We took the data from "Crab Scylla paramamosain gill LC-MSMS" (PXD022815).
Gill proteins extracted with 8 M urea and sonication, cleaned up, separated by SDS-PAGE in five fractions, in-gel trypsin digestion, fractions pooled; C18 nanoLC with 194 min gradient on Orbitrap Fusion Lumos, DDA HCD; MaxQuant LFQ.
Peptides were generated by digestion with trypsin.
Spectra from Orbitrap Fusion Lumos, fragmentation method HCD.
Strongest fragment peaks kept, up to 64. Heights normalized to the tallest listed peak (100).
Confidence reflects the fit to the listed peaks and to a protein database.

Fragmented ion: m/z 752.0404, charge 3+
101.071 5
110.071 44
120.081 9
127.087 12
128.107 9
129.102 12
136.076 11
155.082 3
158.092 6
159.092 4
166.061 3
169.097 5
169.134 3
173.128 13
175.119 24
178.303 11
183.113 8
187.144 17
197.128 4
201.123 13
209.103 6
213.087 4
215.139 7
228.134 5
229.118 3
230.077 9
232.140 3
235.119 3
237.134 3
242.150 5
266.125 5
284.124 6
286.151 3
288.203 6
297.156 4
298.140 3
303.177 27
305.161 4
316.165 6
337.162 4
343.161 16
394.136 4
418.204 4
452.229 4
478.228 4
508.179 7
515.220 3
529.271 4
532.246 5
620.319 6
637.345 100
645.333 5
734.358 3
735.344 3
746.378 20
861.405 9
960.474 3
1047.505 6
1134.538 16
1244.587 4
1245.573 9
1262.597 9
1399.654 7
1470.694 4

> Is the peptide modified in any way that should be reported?
The answer is no.

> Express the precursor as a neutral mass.
It comes to 2253.099 Da, via (m/z − 1.00728) × 3.

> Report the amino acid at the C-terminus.
Residue: arginine (R).

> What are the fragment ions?
| m/z | ion |
|---|---|
| 175.119 | y1 +R |
| 232.140 | y2 +G |
| 303.177 | y3 +A |
| 418.204 | y4 +D |
| 532.246 | y5 +N |
| 645.333 | y6 +L |
| 746.378 | y7 +T |
| 861.405 | y8 +D |
| 960.474 | y9 +V |
| 1047.505 | y10 +S |
| 1134.538 | y11 +S |
| 1262.597 | y12 +Q |
| 1399.654 | y13 +H |
| 1470.694 | y14 +A |
| 201.123 | b2 +VT |
| 158.092 | y1-NH3 |
| 286.151 | y3-NH3 |
| 515.220 | y5-NH3 |
| 1244.587 | y12-H2O |
| 1245.573 | y12-NH3 |
| 183.113 | b2-H2O |
| 173.128 | a2 |
| 187.144 | int. TI-CO |
| 197.128 | int. TI-H2O |
| 209.103 | int. AH |
| 215.139 | int. TI |
| 228.134 | int. IN |
| 229.118 | int. DI |
| 230.077 | int. ND |
| 242.150 | int. IQ |
| 266.125 | int. HQ |
| 337.162 | int. QAH |
| 343.161 | int. IND |
| 101.071 | imm(Q) |
| 110.071 | imm(H) |

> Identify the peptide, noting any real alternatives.
VTINDIQAHQSSVDTLNDAGR (confidence 0.98)